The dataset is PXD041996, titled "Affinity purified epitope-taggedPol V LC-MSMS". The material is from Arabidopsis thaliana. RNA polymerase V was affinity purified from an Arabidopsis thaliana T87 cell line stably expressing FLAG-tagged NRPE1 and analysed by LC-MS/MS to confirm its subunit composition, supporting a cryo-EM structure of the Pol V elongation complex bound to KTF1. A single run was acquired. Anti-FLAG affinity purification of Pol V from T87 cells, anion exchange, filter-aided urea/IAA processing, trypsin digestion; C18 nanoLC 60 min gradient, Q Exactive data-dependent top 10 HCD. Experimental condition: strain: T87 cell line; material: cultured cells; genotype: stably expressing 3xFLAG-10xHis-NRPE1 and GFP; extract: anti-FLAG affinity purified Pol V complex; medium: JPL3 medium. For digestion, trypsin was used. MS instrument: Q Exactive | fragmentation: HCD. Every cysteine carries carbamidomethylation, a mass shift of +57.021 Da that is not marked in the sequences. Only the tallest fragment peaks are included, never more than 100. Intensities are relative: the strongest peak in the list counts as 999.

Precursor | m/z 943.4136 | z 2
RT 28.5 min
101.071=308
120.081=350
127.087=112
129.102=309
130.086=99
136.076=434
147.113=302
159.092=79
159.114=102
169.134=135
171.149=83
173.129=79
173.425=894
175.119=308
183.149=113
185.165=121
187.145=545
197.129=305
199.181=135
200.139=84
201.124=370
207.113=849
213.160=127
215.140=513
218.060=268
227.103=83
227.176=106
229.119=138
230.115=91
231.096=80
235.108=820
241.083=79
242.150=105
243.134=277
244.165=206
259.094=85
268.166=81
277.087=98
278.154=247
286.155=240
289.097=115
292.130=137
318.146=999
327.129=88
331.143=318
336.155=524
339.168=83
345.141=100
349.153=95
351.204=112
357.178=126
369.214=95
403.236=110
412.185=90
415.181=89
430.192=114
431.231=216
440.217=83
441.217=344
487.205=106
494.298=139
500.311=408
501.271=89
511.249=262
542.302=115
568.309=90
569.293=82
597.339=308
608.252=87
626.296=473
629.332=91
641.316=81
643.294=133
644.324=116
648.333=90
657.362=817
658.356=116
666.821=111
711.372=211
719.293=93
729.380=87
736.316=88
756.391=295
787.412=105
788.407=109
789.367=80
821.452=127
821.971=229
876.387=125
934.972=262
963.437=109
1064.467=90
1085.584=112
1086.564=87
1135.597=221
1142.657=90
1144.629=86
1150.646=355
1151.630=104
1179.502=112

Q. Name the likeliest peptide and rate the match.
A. SFTLEEDTSSYGQYMK (99%)

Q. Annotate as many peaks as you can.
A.
147.113	y(1)+
278.154	y(2)+
441.217	y(3)+
626.296	y(5)+
789.367	y(6)+
876.387	y(7)+
963.437	y(8)+
1064.467	y(9)+
1179.502	y(10)+
719.293	y(12)++
235.108	b(2)+
336.155	b(3)+
129.102	y(1)-H2O+
130.086	y(1)-NH3+
318.146	b(3)-H2O+
431.231	b(4)-H2O+
207.113	a(2)+
349.153	YGQ internal
487.205	LEED internal
101.071	imm. Q
120.081	imm. F
136.076	imm. Y

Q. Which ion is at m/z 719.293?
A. The peak at m/z 719.293 belongs to y(12)++, i.e. the last 12 residues (EEDTSSYGQYMK), charge 2+.

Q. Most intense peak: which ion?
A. The m/z 318.146 peak is b(3)-H2O+, meaning the first 3 residues (SFT), charge 1+ after loss of water.

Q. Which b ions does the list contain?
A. b2 and b3.

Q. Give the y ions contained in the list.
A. y1, y2, y3, y5, y6, y7, y8, y9, y10 and y12.